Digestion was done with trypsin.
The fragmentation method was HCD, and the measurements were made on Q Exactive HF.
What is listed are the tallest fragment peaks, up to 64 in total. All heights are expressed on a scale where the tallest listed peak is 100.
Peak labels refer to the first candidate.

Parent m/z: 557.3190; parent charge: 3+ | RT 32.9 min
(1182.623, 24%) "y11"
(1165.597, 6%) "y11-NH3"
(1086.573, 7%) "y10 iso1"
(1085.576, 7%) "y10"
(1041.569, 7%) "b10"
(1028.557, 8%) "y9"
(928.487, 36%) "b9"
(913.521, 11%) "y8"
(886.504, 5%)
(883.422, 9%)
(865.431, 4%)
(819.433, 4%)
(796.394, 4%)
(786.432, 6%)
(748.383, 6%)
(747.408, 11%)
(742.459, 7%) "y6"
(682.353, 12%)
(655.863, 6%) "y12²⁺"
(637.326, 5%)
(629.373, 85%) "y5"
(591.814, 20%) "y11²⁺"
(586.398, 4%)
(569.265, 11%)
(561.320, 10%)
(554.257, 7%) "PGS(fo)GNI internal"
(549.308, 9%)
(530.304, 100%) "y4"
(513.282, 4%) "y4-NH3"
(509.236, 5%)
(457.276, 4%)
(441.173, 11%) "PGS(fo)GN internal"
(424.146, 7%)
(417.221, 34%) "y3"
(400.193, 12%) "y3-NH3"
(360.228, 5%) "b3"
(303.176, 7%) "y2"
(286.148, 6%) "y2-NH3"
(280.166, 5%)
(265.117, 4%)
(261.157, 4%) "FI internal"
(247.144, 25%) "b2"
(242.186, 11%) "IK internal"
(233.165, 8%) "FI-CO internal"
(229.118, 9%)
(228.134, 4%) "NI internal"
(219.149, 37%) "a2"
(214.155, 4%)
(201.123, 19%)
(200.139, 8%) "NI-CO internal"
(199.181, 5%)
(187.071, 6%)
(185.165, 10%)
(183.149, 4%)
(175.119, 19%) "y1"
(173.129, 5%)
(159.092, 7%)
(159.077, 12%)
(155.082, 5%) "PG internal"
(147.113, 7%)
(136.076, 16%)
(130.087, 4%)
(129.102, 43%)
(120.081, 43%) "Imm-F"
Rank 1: VFIKPGS(fo)GNIVINQR
Estimated confidence: 0.90
Other contenders: none found
Modified residues: formylation on S7
Precursor error: +2.4 ppm
Bond coverage: 12 of 14
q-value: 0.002
Measured neutral mass: 1668.935 Da